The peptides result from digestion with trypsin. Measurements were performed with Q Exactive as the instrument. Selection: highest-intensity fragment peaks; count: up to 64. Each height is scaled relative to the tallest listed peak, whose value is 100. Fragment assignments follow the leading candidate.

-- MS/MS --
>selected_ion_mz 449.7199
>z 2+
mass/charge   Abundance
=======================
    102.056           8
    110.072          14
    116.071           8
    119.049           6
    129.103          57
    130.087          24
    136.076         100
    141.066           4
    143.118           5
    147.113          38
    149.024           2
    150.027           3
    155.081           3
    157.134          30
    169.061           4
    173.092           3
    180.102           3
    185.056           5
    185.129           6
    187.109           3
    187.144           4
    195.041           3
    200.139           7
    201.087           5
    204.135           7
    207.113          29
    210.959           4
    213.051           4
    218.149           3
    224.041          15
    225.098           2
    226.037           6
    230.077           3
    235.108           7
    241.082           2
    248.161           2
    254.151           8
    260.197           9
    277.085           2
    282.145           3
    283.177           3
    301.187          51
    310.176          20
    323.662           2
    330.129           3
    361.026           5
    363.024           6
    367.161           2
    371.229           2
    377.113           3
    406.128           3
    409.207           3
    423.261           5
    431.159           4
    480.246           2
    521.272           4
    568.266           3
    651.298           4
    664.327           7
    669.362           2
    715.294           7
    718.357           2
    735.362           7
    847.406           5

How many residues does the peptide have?
It contains 7 residues.

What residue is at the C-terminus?
K, lysine.

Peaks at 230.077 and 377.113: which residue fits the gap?
The residue mass of methionine (M) with oxidation is 147.035, which matches the gap of 147.036.

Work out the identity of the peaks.
mz,ion
129.10,y1-H2O
130.09,y1-NH3
136.08,imm(Y)
147.11,y1
213.05,b2-NH3
230.08,b2
310.18,y2
377.11,b3
423.26,y3
669.36,y5

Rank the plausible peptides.
DNM(+15.99)VLYK - 99%

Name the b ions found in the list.
b2 and b3.

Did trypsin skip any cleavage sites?
No, none.

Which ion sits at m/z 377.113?
The peak at m/z 377.113 is b3: the first 3 residues (DNM), charge 1+.

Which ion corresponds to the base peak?
What appears at m/z 136.076 is imm(Y), namely the immonium ion of tyrosine.